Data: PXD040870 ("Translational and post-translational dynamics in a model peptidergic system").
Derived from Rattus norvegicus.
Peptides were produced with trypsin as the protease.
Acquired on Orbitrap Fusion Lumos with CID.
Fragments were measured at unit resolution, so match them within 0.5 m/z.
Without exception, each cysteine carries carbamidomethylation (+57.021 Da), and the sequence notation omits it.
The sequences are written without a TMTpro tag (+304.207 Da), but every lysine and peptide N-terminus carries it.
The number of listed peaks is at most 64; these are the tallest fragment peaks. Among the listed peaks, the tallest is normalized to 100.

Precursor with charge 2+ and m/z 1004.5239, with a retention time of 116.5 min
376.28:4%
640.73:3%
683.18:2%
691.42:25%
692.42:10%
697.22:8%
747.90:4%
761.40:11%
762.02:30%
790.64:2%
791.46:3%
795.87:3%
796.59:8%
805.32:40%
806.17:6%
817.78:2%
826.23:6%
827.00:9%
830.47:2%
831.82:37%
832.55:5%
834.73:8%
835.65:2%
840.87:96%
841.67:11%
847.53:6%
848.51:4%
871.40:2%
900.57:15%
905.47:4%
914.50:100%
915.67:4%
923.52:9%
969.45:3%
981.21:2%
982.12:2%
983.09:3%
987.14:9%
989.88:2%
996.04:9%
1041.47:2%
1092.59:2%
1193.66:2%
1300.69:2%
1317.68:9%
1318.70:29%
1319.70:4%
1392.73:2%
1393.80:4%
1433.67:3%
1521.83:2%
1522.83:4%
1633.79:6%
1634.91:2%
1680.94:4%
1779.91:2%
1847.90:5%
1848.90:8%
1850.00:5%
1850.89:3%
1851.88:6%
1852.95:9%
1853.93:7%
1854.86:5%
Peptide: ASLDRPFTSLESAFY
Confidence: high
Alternatives: none
Modified residues: only the fixed ones | Precursor error: +2.9 ppm | Bond coverage: 7 of 14 | Neutral mass: 2007.033 Da | Stretches of unproven order: S2-D4, P6-L10, F14-Y15
Fragment matches: 376.28 is b1 | 691.42 is b4 | 692.42 is b4 isotope | 697.22 is b10++ | 761.40 is b11++ | 805.32 is b12++ | 830.47 is b5-NH3 | 840.87 is b13++ | 847.53 is b5 | 848.51 is b5 isotope | 1300.69 is y11-NH3 | 1317.68 is y11 | 1392.73 is b10 | 1521.83 is b11